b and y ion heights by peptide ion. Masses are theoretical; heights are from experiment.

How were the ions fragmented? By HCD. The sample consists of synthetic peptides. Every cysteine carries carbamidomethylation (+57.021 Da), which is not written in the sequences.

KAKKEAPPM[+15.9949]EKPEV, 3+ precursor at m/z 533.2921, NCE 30
118.09   13 (y1)
328.71   9 (b6(2+))
344.18   32 (y3)
377.23   67 (b7(2+))
423.21   18 (y7(2+))
425.76   23 (b8(2+))
471.73   100 (y8(2+))
499.28   13 (b9(2+))
563.80   10 (b10(2+))
601.32   8 (y5)
627.85   17 (b11(2+))
635.82   8 (y11(2+))
656.41   49 (b6)
699.87   13 (y12(2+))
735.39   41 (y13(2+))
740.90   16 (b13(2+))
748.35   17 (y6)
845.41   51 (y7)
942.46   19 (y8)

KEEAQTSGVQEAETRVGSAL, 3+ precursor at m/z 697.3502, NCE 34
132.10   87 (y1)
203.14   36 (y2)
290.17   4 (y3)
293.65   5 (b5(2+))
344.17   4 (b6(2+))
387.19   16 (b3)
446.26   11 (y5)
458.22   13 (b4)
465.73   7 (b9(2+))
586.28   29 (b5)
594.28   13 (b11(2+))
602.36   22 (y6)
687.33   13 (b6)
702.36   5 (y14(2+))
703.41   78 (y7)
774.36   16 (b7)
822.89   22 (b15(2+))
831.38   80 (b8)
832.45   91 (y8)
872.43   9 (b16(2+))
903.49   100 (y9)
930.45   62 (b9)
979.97   9 (b19(2+))
1032.53   62 (y10)
1058.51   7 (b10)
1160.59   20 (y11)

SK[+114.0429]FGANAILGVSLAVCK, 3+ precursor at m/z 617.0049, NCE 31
147.11   10 (y1)
307.14   34 (y2)
330.18   7 (b2)
360.18   6 (b6(2+))
388.72   2 (y7(2+))
395.70   22 (b7(2+))
406.21   21 (y3)
452.24   4 (b8(2+))
473.77   5 (y9(2+))
477.25   31 (b3)
508.78   3 (b9(2+))
537.29   5 (b10(2+))
590.33   19 (y5)
605.30   8 (b5)
677.37   48 (y6)
719.35   20 (b6)
776.43   17 (y7)
790.38   88 (b7)
833.45   100 (y8)
903.47   40 (b8)
946.54   52 (y9)
1016.55   4 (b9)
1073.57   10 (b10)

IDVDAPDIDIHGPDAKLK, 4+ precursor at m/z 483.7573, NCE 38
130.10   5 (y3(3+))
147.11   52 (y1)
229.12   100 (b2)
230.17   10 (y4(2+))
260.20   52 (y2)
328.19   10 (b3)
336.21   3 (y6(2+))
364.72   3 (y7(2+))
388.29   15 (y3)
433.25   55 (y8(2+))
443.21   27 (b4)
459.33   37 (y4)
473.59   6 (y13(3+))
489.79   15 (y9(2+))
514.25   18 (b5)
547.30   18 (y10(2+))
574.36   6 (y5)
603.85   11 (y11(2+))
661.36   13 (y12(2+))
671.41   27 (y6)
709.89   10 (y13(2+))
728.43   92 (y7)
865.49   42 (y8)
978.57   8 (y9)
1093.60   11 (y10)
1206.68   2 (y11)
1321.71   3 (y12)

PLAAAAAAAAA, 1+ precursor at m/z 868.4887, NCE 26
211.14   6 (b2)
282.18   16 (b3)
353.22   35 (b4)
424.26   50 (b5)
495.29   74 (b6)
566.33   87 (b7)
637.37   100 (b8)
708.40   84 (b9)
779.44   36 (b10)

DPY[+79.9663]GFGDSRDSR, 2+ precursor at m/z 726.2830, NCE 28
262.15   21 (y2)
498.73   7 (y9(2+))
620.31   7 (y5)
668.77   100 (y11(2+))
832.25   4 (b7)
1075.39   10 (b9)
1190.42   9 (b10)

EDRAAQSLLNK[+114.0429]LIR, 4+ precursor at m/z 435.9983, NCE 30
175.12   69 (y1)
201.15   2 (y3(2+))
272.13   3 (b5(2+))
288.20   97 (y2)
322.22   15 (y4(2+))
336.16   3 (b6(2+))
379.24   17 (y5(2+))
379.68   6 (b7(2+))
401.18   5 (b3)
401.29   100 (y3)
435.78   43 (y6(2+))
472.22   9 (b4)
492.32   9 (y7(2+))
492.76   3 (b9(2+))
535.84   7 (y8(2+))
543.25   38 (b5)
643.42   54 (y4)
670.85   2 (b11(2+))
671.31   13 (b6)
757.47   87 (y5)
758.34   18 (b7)
870.55   44 (y6)
871.43   8 (b8)
983.64   4 (y7)
984.51   4 (b9)

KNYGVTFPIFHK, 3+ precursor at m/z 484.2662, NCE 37
136.07   8 (immonium Y)
147.11   14 (y1)
243.15   13 (b2)
284.17   77 (y2)
321.19   30 (y5(2+))
332.18   4 (b6(2+))
406.21   13 (b3)
431.24   60 (y3)
463.23   27 (b4)
544.32   29 (y4)
562.30   38 (b5)
641.38   100 (y5)
663.35   31 (b6)
788.45   7 (y6)
810.41   7 (b7)
889.49   3 (y7)

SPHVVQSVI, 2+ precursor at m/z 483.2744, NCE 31
132.10   100 (y1)
185.09   7 (b2)
231.17   29 (y2)
322.15   21 (b3)
368.19   12 (b7(2+))
421.22   63 (b4)
520.29   53 (b5)
648.35   35 (b6)
735.38   84 (b7)
834.45   14 (b8)

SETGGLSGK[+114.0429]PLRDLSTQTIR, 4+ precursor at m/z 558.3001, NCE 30
175.12   5 (y1)
217.08   31 (b2)
288.20   2 (y2)
318.13   3 (b3)
389.25   9 (y3)
432.17   1 (b5)
433.92   2 (y11(3+))
514.63   3 (y12(3+))
517.31   7 (y4)
533.64   2 (y13(3+))
545.30   4 (y9(2+))
562.65   6 (y14(3+))
600.34   8 (y15(3+))
601.85   2 (y10(2+))
618.36   6 (y5)
619.35   4 (y16(3+))
638.36   7 (y17(3+))
648.33   1 (b18(3+))
650.37   100 (y11(2+))
672.04   16 (y18(3+))
705.39   8 (y6)
763.40   2 (b14(2+))
771.44   7 (y12(2+))
799.95   31 (y13(2+))
843.47   65 (y14(2+))
900.01   6 (y15(2+))
928.52   9 (y16(2+))
933.50   2 (y8)
957.03   7 (y17(2+))

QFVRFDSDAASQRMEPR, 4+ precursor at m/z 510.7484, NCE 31
175.12   11 (y1)
272.17   100 (y2)
408.71   3 (y6(2+))
452.23   34 (y7(2+))
487.75   58 (y8(2+))
523.26   82 (y9(2+))
532.25   5 (y4)
555.93   34 (y14(3+))
580.78   34 (y10(2+))
588.95   45 (y15(3+))
624.29   42 (y11(2+))
637.98   21 (y16(3+))
681.81   8 (y12(2+))
755.34   5 (y13(2+))

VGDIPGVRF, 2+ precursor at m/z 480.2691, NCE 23
157.10   4 (b2)
166.09   4 (y1)
272.12   30 (b3)
288.17   4 (y5(2+))
385.21   16 (b4)
397.73   1 (b8(2+))
478.28   4 (y4)
482.26   1 (b5)
575.33   100 (y5)
688.41   5 (y6)
803.44   7 (y7)
860.46   11 (y8)